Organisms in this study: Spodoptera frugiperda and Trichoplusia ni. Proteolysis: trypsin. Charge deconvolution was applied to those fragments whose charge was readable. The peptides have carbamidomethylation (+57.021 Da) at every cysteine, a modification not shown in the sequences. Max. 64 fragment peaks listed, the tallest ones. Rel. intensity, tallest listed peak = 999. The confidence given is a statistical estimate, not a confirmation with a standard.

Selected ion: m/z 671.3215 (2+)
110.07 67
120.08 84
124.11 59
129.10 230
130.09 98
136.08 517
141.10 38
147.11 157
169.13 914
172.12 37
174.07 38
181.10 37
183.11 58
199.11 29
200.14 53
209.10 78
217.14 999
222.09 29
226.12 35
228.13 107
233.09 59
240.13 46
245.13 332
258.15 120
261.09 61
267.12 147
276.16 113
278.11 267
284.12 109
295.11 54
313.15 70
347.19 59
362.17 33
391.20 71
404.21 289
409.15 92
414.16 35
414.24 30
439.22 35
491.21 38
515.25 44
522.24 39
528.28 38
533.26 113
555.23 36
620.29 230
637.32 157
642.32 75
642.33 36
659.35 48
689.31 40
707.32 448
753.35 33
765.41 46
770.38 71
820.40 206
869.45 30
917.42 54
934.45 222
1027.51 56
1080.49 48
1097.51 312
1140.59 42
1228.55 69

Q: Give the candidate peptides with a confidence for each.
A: IMYNLSSEGAEK
Est. probability: 99%

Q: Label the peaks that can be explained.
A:
ion	m/z
y1-H2O	129.10
y1-NH3	130.09
imm(Y)	136.08
y1	147.11
int(NL-CO)	200.14
a2	217.14
int(NL)	228.13
b2	245.13
y2-H2O	258.15
int(MY-CO)	267.12
y2	276.16
int(YN)	278.11
int(MY)	295.11
y3	347.19
int(YNL)	391.20
y4	404.21
int(MYN)	409.15
y5-H2O	515.25
b4	522.24
y5	533.26
y6	620.29
y7-H2O	689.31
y7	707.32
y8	820.40
y9-NH3	917.42
y9	934.45
y10-NH3	1080.49
y10	1097.51
y11	1228.55

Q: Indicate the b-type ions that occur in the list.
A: b2 and b4.

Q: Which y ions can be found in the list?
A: y1, y2, y3, y4, y5, y6, y7, y8, y9, y10 and y11.